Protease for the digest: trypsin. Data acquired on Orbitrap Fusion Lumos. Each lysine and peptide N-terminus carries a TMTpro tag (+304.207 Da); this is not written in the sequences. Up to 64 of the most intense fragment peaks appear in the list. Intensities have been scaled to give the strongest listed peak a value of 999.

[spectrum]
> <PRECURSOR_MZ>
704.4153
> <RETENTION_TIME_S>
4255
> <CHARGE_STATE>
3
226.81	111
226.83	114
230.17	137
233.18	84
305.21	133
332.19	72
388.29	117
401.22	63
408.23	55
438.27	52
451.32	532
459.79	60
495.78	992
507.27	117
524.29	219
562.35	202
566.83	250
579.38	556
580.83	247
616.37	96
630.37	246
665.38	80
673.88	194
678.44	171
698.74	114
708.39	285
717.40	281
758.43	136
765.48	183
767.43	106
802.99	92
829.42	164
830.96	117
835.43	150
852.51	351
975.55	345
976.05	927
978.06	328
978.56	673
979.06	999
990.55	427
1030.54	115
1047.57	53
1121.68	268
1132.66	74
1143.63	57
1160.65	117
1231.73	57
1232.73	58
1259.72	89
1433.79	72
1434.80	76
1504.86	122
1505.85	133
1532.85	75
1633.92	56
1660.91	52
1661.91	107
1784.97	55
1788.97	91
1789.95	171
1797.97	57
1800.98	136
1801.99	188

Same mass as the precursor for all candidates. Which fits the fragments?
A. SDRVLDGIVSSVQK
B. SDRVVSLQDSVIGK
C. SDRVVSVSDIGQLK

Which one? A, SDRVLDGIVSSVQK.

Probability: 99%
Fragment annotation:
305.21	cleaved tag
332.19	b3(2+)
438.27	b5(2+)
451.32	y1
495.78	b6(2+)
507.27	b2
524.29	b7(2+)
562.35	y2-17
579.38	y2
580.83	b8(2+)
630.37	b9(2+)
673.88	b10(2+)
678.44	y3
698.74	p-17(3+)
708.39	b11-18(2+)
717.40	b11(2+)
765.48	y4
802.99	y12(2+)
830.96	b13(2+)
852.51	y5
990.55	b6
1030.54	b7-17
1047.57	b7
1121.68	y8
1132.66	a8
1143.63	b8-17
1160.65	b8
1231.73	a9
1232.73	a9 13C
1259.72	b9
1433.79	b11
1434.80	b11 13C
1504.86	a12
1505.85	a12 13C
1532.85	b12
1660.91	b13